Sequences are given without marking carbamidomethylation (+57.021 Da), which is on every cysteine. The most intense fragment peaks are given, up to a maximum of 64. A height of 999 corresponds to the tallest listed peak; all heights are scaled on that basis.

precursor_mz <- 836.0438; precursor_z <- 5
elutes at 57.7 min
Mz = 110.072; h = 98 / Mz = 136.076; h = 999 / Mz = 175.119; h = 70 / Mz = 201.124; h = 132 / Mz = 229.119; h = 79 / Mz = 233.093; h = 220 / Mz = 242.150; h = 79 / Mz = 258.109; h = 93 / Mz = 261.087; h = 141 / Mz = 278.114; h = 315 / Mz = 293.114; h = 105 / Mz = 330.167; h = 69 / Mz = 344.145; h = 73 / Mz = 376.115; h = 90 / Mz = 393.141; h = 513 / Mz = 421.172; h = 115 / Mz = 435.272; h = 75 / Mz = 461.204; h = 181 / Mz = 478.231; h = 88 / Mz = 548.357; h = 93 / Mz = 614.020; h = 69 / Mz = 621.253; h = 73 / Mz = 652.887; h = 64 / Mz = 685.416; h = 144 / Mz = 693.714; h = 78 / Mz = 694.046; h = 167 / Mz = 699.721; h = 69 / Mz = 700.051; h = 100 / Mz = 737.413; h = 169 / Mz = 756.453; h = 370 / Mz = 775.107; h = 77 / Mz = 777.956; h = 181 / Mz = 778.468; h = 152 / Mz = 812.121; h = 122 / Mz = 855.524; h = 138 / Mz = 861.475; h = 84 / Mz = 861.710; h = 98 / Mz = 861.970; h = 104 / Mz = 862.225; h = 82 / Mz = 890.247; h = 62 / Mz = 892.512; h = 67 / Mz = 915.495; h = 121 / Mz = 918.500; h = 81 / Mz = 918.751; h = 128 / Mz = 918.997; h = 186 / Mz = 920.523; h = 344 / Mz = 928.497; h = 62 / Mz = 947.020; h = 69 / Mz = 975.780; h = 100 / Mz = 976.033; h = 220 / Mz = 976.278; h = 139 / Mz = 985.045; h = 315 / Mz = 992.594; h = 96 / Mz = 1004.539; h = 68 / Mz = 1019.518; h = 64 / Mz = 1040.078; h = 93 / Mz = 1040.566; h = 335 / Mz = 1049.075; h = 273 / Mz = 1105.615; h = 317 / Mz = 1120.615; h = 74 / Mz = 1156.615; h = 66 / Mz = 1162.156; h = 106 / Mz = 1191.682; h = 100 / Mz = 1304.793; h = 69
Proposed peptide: YNDIDLTIDKEIYEQLLQEGIDHLLAQHVAHLFIR - 0.99
Modified residues: none
Molecular formula: C190H295N49O57
Calculated mass: 4175.1691 Da
Cleavages seen: 18 of 34
Organism: Homo sapiens
Neutral mass: 4175.183 Da
Residues the ladder does not order: Y1-N2, I4-D5, L6-Q15, G20-D22, H23-L24, Q27-H28, F33-I34
Annotated peaks: 175.119 y(1), 435.272 y(3), 548.357 y(4), 685.416 y(5), 756.453 y(6), 855.524 y(7), 1191.682 y(10), 652.887 y(11)(2+), 777.956 y(13)(2+), 920.523 y(16)(2+), 614.020 y(16)(3+), 985.045 y(17)(2+), 1049.075 y(18)(2+), 699.721 y(18)(3+), 1105.615 y(19)(2+), 737.413 y(19)(3+), 1162.156 y(20)(2+), 775.107 y(20)(3+), 278.114 b(2), 393.141 b(3), 621.253 b(5), 1019.518 b(26)(3+), 976.033 y(17)-18(2+), 1040.566 y(18)-17(2+), 261.087 b(2)-17, 376.115 b(3)-17, 201.124 internal DI-28, 229.119 internal DI, 242.150 internal QL, 258.109 internal EQ, 293.114 internal YE, 330.167 internal DLT, 344.145 internal DID, 421.172 internal YEQ, 110.072 H immonium, 136.076 Y immonium, 700.051 y(18)(3+) 13C

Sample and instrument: Species: Homo sapiens. Proteolysis was carried out with trypsin. Fragment ions were generated by HCD.